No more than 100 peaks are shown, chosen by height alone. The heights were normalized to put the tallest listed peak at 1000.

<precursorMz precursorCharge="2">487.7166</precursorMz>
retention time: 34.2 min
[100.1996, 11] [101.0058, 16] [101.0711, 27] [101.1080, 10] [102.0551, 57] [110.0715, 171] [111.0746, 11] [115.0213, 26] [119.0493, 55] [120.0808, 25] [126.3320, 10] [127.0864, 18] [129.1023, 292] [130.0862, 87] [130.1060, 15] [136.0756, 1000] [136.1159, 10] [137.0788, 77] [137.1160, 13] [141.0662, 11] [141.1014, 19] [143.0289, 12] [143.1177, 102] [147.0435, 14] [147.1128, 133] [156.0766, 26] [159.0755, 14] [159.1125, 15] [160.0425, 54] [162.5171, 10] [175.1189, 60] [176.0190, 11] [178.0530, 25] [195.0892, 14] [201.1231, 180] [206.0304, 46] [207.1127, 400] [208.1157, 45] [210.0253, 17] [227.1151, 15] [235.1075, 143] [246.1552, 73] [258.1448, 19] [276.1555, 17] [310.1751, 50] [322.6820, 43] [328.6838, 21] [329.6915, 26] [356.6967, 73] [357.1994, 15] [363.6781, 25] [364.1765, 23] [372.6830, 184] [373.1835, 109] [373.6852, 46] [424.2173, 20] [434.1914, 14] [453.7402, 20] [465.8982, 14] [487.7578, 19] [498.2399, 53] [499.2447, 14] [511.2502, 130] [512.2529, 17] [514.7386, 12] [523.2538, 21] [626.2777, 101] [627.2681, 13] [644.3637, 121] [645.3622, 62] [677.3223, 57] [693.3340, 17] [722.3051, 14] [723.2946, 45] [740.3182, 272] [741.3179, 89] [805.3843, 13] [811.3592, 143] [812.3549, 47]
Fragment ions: 147.1128 (y1+) | 310.1751 (y2+) | 424.2173 (y3+) | 511.2502 (y4+) | 626.2777 (y5+) | 740.3182 (y6+) | 811.3592 (y7+) | 235.1075 (b2+) | 129.1023 (y1-H2O+) | 130.0862 (y1-NH3+) | 722.3051 (y6-H2O+) | 723.2946 (y6-NH3+) | 207.1127 (a2+) | 101.1080 (imm(K)) | 136.0756 (imm(Y)) | 130.1060 (y1-H2O+ iso1) | 137.0788 (imm(Y) iso1) | 208.1157 (a2+ iso1) | 512.2529 (y4+ iso1) | 741.3179 (y6+ iso1)
Best candidate: YANN[Deamidated]SNYK [98%]
Modified residues: deamidation on N4 | Elemental formula: C42H59N11O16 | Calculated monoisotopic mass: 973.4141 Da | Error: +4.6 ppm | Explained intensity: 58% | Bond coverage: 7 of 7 | Order not fixed by the main ion series: none

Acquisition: The sample under study is from Homo sapiens. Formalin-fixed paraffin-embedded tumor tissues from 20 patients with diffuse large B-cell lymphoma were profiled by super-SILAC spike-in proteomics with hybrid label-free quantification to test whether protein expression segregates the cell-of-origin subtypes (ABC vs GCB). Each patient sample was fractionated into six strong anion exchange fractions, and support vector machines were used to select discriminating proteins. Sample details: material: formalin-fixed paraffin-embedded tumor tissue; clinical group: diffuse large B-cell lymphoma; mixed: patient tumor and super-SILAC cell line standard; extract: tryptic peptides, strong anion exchange fractionation. Proteolysis: trypsin. Acquired with HCD fragmentation.